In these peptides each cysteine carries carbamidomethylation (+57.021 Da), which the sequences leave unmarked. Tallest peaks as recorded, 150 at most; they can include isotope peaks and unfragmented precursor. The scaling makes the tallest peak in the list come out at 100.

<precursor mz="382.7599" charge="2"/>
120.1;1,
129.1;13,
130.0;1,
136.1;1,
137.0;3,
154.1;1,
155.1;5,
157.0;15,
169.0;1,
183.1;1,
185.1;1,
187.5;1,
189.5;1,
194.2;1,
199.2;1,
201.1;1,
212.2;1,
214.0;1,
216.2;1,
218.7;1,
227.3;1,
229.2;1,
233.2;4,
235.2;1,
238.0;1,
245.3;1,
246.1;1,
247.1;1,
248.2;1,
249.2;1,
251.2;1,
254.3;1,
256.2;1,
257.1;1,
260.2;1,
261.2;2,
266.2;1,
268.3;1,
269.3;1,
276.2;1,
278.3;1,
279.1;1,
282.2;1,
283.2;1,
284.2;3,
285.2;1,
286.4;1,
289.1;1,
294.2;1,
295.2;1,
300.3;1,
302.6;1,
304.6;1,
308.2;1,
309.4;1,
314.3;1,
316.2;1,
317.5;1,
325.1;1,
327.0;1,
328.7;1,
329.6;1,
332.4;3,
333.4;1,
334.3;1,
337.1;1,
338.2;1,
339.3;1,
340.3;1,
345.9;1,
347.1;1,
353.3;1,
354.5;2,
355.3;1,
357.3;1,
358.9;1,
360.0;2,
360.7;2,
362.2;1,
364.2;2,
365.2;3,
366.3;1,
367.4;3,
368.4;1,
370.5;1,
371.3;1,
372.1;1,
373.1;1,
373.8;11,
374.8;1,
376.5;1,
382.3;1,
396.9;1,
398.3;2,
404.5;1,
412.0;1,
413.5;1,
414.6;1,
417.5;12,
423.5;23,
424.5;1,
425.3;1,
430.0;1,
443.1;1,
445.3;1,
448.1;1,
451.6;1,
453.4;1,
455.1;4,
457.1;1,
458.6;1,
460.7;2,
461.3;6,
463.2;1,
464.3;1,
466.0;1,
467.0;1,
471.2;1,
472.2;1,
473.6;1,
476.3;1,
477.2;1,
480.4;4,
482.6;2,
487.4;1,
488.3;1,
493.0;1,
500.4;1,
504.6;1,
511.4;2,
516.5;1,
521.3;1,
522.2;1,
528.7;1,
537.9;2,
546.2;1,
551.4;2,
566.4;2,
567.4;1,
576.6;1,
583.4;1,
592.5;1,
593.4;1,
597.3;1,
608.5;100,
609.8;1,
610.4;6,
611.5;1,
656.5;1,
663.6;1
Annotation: 155.1 y_1 | 367.4 y_3 | 480.4 y_4 | 608.5 y_6 | 157.0 b_2 | 610.4 b_7 | 129.1 a_2 | 373.8 precursor-H2O^2 | 611.5 b_7 13C
Plausible peptides:
- GVGALLVK(+8) 99%
Modifications: a heavy SILAC label on K8; Error: +0.7 ppm; Intensity explained: 50%; Backbone bonds with an ion: 4 of 7; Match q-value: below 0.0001; Observed mass: 763.505 Da; Residues the ladder does not order: G1-V2, G3-A4, L6-V7

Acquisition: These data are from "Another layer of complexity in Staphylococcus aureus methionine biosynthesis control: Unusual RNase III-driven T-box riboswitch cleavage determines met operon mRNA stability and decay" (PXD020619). The specimen is from Staphylococcus aureus subsp. aureus str. Newman. The protease here was trypsin. The spectra were recorded with CID fragmentation. Expect fragment mass errors of up to 0.5 m/z.